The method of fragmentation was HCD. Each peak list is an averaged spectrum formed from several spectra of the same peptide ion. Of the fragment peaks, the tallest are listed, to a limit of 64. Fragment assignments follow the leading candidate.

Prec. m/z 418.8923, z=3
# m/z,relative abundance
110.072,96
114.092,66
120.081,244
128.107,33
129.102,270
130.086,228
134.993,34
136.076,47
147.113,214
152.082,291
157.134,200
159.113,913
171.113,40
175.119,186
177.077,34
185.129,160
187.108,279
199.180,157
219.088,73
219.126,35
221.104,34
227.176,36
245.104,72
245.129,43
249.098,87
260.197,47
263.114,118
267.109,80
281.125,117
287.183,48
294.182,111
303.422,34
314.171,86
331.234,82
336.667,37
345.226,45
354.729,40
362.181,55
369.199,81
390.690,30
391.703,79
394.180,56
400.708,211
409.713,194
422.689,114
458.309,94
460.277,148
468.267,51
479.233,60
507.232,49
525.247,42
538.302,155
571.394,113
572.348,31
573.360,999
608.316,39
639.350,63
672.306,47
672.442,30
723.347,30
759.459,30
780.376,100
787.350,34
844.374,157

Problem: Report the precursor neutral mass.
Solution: In daltons, 1253.655, from (m/z − 1.00728) × 3.

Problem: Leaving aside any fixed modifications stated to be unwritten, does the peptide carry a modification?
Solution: Yes, the peptide bears deamidation on N6 and oxidation on M8.

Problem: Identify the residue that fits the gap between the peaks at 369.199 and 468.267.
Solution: The distance between the peaks is 99.068, which fits the residue mass of valine (V), 99.068.

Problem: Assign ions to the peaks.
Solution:
175.12,y(1)
369.20,y(3)
468.27,y(4)
336.67,y(6) 2+
787.35,y(7)
394.18,y(7) 2+
844.37,y(8)
422.69,y(8) 2+
479.23,y(9) 2+
185.13,b(2)
723.35,y(7)-CH4SO
362.18,y(7)-CH4SO 2+
780.38,y(8)-CH4SO
390.69,y(8)-CH4SO 2+
157.13,a(2)
110.07,Imm-H

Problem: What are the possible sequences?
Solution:
1. LAIIGN[Deamidated]GM[Oxidation]VGHR (confidence 99%)